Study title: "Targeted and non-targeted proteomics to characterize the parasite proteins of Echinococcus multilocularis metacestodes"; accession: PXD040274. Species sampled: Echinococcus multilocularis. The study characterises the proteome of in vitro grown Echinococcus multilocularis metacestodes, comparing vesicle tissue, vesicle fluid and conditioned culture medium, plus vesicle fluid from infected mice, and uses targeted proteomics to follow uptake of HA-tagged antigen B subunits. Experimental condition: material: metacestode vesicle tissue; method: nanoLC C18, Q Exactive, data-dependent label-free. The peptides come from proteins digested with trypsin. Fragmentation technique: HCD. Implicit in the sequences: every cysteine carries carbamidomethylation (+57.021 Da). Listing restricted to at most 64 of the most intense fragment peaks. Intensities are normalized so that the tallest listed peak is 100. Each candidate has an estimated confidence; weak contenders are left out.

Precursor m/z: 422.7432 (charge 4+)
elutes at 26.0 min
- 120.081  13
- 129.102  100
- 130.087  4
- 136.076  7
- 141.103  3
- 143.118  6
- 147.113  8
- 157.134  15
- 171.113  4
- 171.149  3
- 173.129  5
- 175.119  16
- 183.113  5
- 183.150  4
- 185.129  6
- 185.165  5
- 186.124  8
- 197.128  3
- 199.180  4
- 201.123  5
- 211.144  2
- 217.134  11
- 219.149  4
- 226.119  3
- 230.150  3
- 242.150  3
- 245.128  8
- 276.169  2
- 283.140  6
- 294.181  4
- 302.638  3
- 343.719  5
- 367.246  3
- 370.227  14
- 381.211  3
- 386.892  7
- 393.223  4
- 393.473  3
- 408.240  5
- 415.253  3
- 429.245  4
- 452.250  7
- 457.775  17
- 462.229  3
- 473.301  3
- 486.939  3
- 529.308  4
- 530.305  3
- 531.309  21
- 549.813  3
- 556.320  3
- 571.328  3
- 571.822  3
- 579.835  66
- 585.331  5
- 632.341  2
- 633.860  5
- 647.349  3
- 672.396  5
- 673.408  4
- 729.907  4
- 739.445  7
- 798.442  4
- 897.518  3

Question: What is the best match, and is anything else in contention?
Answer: TKDGKPFVELLRER
Confidence: 99%

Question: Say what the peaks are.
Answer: 120.081 -> F immonium | 175.119 -> y1 | 230.150 -> b2 | 343.719 -> y5++ | 386.892 -> y9+++ | 408.240 -> y6++ | 429.245 -> int. KDGK | 457.775 -> y7++ | 486.939 -> y12+++ | 531.309 -> y8++ | 556.320 -> y4-NH3 | 579.835 -> y9++ | 672.396 -> y11++ | 729.907 -> y12++ | 798.442 -> y6-NH3 | 897.518 -> y7-NH3

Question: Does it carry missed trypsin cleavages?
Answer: 2 left uncut: after K2 and R12.